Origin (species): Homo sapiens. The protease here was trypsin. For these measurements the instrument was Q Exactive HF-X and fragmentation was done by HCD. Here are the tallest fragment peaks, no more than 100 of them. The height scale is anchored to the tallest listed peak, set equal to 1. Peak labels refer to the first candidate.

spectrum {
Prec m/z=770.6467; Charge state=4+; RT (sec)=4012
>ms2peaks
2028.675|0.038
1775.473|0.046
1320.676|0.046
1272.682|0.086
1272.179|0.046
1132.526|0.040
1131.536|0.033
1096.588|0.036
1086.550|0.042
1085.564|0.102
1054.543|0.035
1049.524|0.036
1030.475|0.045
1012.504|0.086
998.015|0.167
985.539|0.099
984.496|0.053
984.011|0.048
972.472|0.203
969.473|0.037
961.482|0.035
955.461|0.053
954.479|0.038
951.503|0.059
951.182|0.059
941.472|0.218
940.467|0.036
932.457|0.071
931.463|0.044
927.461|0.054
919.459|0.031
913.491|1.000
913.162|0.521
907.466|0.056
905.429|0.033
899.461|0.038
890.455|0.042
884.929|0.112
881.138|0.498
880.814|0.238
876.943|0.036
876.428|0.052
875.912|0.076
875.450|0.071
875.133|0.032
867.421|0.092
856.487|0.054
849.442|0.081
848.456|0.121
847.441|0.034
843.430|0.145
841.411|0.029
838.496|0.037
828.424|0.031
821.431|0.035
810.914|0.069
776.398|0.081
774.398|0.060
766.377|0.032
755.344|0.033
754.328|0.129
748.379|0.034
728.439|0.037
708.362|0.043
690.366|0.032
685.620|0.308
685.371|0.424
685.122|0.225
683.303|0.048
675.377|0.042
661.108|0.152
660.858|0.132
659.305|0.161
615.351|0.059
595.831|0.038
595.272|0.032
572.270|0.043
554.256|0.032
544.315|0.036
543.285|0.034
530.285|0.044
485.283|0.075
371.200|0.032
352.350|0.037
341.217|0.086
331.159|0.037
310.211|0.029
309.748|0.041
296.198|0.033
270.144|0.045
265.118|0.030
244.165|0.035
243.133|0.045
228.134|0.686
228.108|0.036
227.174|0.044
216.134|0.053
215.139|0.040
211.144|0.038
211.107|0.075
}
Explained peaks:
371.200: y3+
572.270: y5+
659.305: y6+
843.430: y8+
972.472: y9+
1085.564: y10+
543.285: y10++
984.011: y20++
216.134: b2+
331.159: b3+
595.272: b5+
708.362: b6+
821.431: b7+
984.496: b8+
841.411: b16++
884.929: b17++
941.472: b18++
998.015: b19++
1054.543: b20++
954.479: y9-H2O+
955.461: y9-NH3+
875.912: b17-H2O++
876.428: b17-NH3++
932.457: b18-H2O++
766.377: prec-NH3++++
Proposed sequence: SKDTYLLYEGRGPGGSSLLIEALSNSSHK
Confidence in the match: 0.99
Mods: none
Formula: C134H215N37O46
Calculated mass: 3078.5622 Da
Error: -1.5 ppm
Intensity explained: 20%
Bond coverage: 16 of 28
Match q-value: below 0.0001
Protein match: Translational activator of cytochrome c oxidase 1 (TACO1, Q9BSH4)
Position in protein: 131-159
Probably mixed in: INIPPPSVNRTEIVFTGEKEQLAQAVAR/4 at m/z 770.17, with b2+ 228.134, b3+ 341.217, y5+ 544.315, y6+ 615.351, y7+ 728.439, y9+ 985.539